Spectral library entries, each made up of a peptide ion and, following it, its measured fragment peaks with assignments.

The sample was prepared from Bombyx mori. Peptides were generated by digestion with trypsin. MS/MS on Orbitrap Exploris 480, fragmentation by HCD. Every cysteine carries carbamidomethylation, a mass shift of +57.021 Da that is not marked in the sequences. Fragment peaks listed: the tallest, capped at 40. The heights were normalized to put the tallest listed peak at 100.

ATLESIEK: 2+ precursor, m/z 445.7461
359.029(100); 129.102(38) "y1-H2O"; 145.097(35) "a2"; 147.113(32) "y1"; 605.315(32) "y5";
110.071(32); 341.018(31); 718.399(30) "y6"; 149.045(28); 136.076(28);
173.092(24) "b2"; 130.086(23) "y1-NH3"; 120.081(22); 476.272(21) "y4"; 100.076(20);
187.144(18); 167.056(15); 276.156(14) "y2"; 175.120(14); 258.145(13) "y2-H2O";
215.139(12); 330.167(12) "int(LES)"; 173.128(12); 102.055(10) "immonium E"; 127.087(10);
428.227(9); 312.156(9) "int(LES-H2O)"; 225.043(9); 243.134(9); 587.303(8) "y5-H2O";
110.060(7); 201.124(7); 197.128(7); 819.449(7) "y7"; 125.107(7);
793.406(7); 244.166(6); 155.082(6) "b2-H2O"; 186.124(6); 217.081(6)
Confidence: 0.99

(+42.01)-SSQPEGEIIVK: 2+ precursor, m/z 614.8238
884.511(100) "y8"; 129.102(89) "y1-H2O"; 216.098(81); 147.113(79) "y1"; 159.092(53);
198.088(50); 848.453(50); 493.260(44); 130.086(42) "y1-NH3"; 526.252(40) "int(PEGEI)";
420.225(37); 231.124(35); 639.336(33) "int(PEGEII)"; 413.168(31) "int(PEGE)"; 442.759(30) "y8++";
985.513(29); 333.193(29); 130.050(28) "b1"; 484.254(28); 199.071(27) "b2-H2O";
181.061(27); 309.120(26); 226.119(22); 327.130(22) "b3-H2O"; 272.070(21);
363.178(20); 658.417(20) "y6"; 787.460(18) "y7"; 246.181(17) "y2"; 227.103(17);
240.098(17); 136.076(16); 747.406(15); 498.257(15); 258.109(14);
239.114(14); 372.151(14); 209.092(14); 566.295(14); 244.093(14)
Confidence: 0.99

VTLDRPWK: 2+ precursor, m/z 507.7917
814.458(100) "y6"; 915.506(93) "y7"; 110.071(82); 136.076(74); 129.102(63) "y1-H2O";
173.129(62) "a2"; 147.113(56) "y1"; 215.139(53) "int(TL)"; 701.375(45) "y5"; 128.107(43);
130.086(41) "y1-NH3"; 201.124(35) "b2"; 187.144(32) "int(TL-CO)"; 774.438(30); 458.258(29) "y7++";
234.146(28); 120.081(25); 586.347(25) "y4"; 175.119(24); 329.146(24);
347.229(23); 155.118(21); 171.150(20); 582.337(20); 903.480(20);
183.113(19) "b2-H2O"; 767.368(19); 159.092(17) "immonium W"; 686.360(17); 787.414(16);
517.274(15); 446.300(15); 680.340(15); 816.491(14); 428.215(14);
243.135(13); 557.366(13); 199.145(12); 407.732(12) "y6++"; 230.078(12)
Confidence: 0.99

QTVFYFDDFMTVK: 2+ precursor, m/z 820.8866
212.103(100) "b2-H2O"; 1002.462(93) "y8"; 1165.526(79) "y9"; 230.114(70) "b2"; 311.174(69) "b3-H2O";
1312.593(62) "y10"; 185.092(47); 855.394(45) "y7"; 347.229(44) "y3"; 283.144(39);
173.129(39) "int(TV-CO)"; 240.135(37); 294.145(37); 625.341(37) "y5"; 478.270(35) "y4";
202.119(34) "a2"; 194.093(32); 184.108(31); 201.124(31) "int(TV)"; 378.130(30) "int(FDD)";
329.183(29) "b3"; 740.374(27); 246.182(25) "y2"; 1411.661(25) "y11"; 293.161(24);
459.227(23) "b4-NH3"; 213.086(21) "b2-NH3"; 258.145(20); 312.154(19) "b3-NH3"; 266.150(18);
458.246(18) "b4-H2O"; 159.092(18); 1142.658(18); 195.076(17); 998.431(17) "b8-H2O";
1642.869(17); 219.150(17); 431.230(16); 830.475(16); 688.258(16)
Confidence: 0.99

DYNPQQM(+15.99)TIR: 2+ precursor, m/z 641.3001
1045.492(100); 209.140(98); 237.135(66); 251.103(54) "a2"; 825.458(43) "y7-CH4SO";
946.424(36); 889.457(30) "y7"; 445.232(28) "y7++"; 318.193(25); 1144.563(24);
175.119(24) "y1"; 620.299(19); 136.076(16) "immonium Y"; 164.118(12); 336.205(11);
226.119(10); 664.345(10) "y5"; 792.396(10) "y6"; 147.113(9); 491.258(9);
279.096(9) "b2"; 523.253(9); 863.387(9); 1028.464(7); 600.347(7) "y5-CH4SO";
929.401(6); 485.226(6); 138.066(6); 735.326(6); 561.318(6);
939.499(6) "y8-CH4SO"; 413.233(5) "y7-CH4SO++"; 909.407(5); 1003.489(5) "y8"; 536.285(5) "y4";
846.363(5); 1027.466(5); 158.092(5) "y1-NH3"; 299.139(5); 728.398(4)
Confidence: 0.99

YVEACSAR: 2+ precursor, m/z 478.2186
136.076(100) "immonium Y"; 693.300(66) "y6"; 235.144(55) "a2"; 564.257(21) "y5"; 744.363(17);
129.102(17); 792.367(14) "y7"; 421.215(14); 175.119(13) "y1"; 147.113(11);
418.893(11); 263.140(10) "b2"; 695.390(9); 130.086(9); 249.160(7);
675.281(7); 110.071(7); 493.219(6) "y4"; 230.082(5); 204.134(5);
676.268(4) "y6-NH3"; 226.119(4); 183.150(4); 101.071(4); 232.141(4);
920.497(4); 414.272(4); 647.307(3); 436.903(3); 333.186(3) "y3";
207.080(3); 133.043(3) "immonium C(cam)"; 372.687(3); 446.246(3); 445.735(3);
247.109(3); 275.209(3); 645.390(3); 235.118(3); 219.114(3)
Confidence: 0.99